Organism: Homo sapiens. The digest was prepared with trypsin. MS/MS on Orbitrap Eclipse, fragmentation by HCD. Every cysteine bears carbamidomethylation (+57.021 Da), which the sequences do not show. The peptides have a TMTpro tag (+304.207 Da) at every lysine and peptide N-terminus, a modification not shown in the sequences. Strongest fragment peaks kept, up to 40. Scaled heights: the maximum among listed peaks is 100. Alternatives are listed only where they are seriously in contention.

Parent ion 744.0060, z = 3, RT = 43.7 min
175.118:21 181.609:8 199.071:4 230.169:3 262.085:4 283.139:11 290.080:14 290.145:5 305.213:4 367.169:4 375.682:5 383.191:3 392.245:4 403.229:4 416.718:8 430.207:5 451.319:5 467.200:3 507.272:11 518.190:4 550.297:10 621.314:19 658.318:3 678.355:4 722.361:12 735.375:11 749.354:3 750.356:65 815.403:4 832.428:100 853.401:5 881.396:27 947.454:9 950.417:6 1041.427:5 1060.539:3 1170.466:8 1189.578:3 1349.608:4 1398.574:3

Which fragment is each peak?
832.428 = y7; 750.356 = b4; 881.396 = b5; 175.118 = y1; 621.314 = b3; 290.080 = int. CE; 722.361 = a4; 735.375 = y6; 283.139 = int. PGQ; 507.272 = b2; 550.297 = y4; 947.454 = y8; 416.718 = y7++; 1170.466 = b7; 430.207 = int. PGQF; 1041.427 = b6; 290.145 = y2; 853.401 = a5; 392.245 = b1; 815.403 = y7-NH3; 262.085 = int. CE-CO; 678.355 = y5; 1349.608 = y11; 305.213 = cleaved tag; 518.190 = int. CELD; 403.229 = y3; 1189.578 = y10; 1060.539 = y9; 1398.574 = b9; 658.318 = int. PGQFID; 383.191 = int. LDPG

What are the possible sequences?
SDNEMCELDPGQFIDR
Reliability: almost certain

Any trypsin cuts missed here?
No.

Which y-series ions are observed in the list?
y1, y2, y3, y4, y5, y6, y7, y8, y9, y10 and y11.

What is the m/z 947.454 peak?
The m/z 947.454 peak is y8, meaning the last 8 residues (DPGQFIDR), charge 1+.